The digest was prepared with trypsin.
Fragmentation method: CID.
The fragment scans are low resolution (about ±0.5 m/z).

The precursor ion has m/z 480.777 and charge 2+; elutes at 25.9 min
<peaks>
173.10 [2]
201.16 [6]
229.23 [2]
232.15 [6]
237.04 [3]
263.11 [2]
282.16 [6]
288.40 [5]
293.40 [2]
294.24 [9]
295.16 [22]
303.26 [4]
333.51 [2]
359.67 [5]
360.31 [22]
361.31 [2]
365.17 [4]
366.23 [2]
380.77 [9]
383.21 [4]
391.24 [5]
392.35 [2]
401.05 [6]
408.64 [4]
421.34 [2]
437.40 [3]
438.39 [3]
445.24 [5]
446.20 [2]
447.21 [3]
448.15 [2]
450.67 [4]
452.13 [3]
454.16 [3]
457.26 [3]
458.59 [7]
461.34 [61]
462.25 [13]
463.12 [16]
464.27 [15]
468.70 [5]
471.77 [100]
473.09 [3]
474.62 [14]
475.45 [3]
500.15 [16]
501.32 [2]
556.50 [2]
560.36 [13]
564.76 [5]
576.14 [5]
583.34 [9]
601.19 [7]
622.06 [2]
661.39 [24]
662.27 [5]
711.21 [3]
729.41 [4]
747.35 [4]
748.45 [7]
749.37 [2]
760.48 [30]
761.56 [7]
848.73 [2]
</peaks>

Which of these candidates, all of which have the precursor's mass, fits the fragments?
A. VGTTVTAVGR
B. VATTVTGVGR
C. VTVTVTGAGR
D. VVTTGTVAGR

Best fit: C

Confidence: 0.99
Ion assignments: 173.10: a2; 201.16: b2; 232.15: y2; 282.16: b3-H2O; 303.26: y3; 360.31: y4; 361.31: y4 iso1; 380.77: y8(2+); 383.21: b4-H2O; 461.34: y5; 462.25: y5 iso1; 471.77: precursor-H2O(2+); 560.36: y6; 583.34: b6-H2O; 661.39: y7; 662.27: y7 iso1; 729.41: b8; 760.48: y8; 761.56: y8 iso1